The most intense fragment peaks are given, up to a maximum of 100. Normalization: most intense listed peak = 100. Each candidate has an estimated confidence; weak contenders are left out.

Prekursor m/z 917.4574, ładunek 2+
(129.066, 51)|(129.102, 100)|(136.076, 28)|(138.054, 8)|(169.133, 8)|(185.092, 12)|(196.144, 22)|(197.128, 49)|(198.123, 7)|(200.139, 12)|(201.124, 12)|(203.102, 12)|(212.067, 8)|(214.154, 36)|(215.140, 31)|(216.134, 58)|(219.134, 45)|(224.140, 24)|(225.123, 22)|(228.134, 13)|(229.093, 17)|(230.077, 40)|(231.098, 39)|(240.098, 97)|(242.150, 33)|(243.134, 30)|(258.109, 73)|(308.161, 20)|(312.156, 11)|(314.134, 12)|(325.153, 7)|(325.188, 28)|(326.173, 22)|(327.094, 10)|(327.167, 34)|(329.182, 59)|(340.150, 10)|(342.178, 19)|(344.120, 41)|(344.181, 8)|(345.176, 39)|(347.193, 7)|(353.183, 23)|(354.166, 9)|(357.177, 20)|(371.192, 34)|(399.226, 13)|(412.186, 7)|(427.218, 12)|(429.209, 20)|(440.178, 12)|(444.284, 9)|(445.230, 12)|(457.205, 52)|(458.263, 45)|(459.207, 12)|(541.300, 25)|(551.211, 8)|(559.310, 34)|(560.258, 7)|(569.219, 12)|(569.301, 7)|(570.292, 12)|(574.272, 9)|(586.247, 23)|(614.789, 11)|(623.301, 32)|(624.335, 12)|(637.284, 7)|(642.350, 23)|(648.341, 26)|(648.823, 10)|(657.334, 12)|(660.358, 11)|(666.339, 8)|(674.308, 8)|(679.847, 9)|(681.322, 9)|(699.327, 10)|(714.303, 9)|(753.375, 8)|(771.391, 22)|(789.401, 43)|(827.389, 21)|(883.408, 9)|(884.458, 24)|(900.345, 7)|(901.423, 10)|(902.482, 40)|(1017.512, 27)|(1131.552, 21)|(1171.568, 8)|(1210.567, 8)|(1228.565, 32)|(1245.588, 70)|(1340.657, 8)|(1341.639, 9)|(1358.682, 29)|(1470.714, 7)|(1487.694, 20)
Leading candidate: SKELTTEIDNNIEQIS, near certain, 99%
PTMs: none | Chemical formula: C76H128N20O32 | Intensity explained: 45% | Bond coverage: 13 of 15 | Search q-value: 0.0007 | From protein: Keratin, type I cytoskeletal 10 (KRT10, P13645) | Neutral mass: 1832.900 Da | Cleavage: one end was not made by the enzyme | Order not fixed by the main ion series: S1-K2, I15-S16
Peak annotations: 198.123 -> b2-H2O; 201.124 -> y2-H2O; 216.134 -> b2; 219.134 -> y2; 326.173 -> int ELT-H2O; 327.167 -> b3-H2O; 329.182 -> y3-H2O; 342.178 -> int NNI; 344.120 -> int DNN; 344.181 -> int ELT; 345.176 -> b3; 347.193 -> y3; 353.183 -> int IEQ-H2O; 357.177 -> int NIE; 371.192 -> int IEQ; 445.230 -> int ELTT; 457.205 -> int IDNN; 458.263 -> b4; 459.207 -> y4-NH3; 541.300 -> b5-H2O; 559.310 -> b5; 614.789 -> b11-NH3(2+); 623.301 -> b11(2+); 642.350 -> b6-H2O; 660.358 -> b6; 679.847 -> b12(2+); 771.391 -> b7-H2O; 789.401 -> b7; 902.482 -> b8; 1017.512 -> b9; 1131.552 -> b10; 1228.565 -> b11-NH3; 1245.588 -> b11; 1340.657 -> b12-H2O; 1341.639 -> b12-NH3; 1358.682 -> b12; 1470.714 -> b13-NH3

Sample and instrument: The sample comes from Arabidopsis thaliana. The sample: material: seedlings; time: 10 days growth; medium: liquid half-strength Murashige and Skoog with 1% sucrose; extract: microsomal fraction, anti-GFP immunoprecipitation. Digestion protease: trypsin. Instrument used: Q Exactive HF. Fragmentation used: HCD.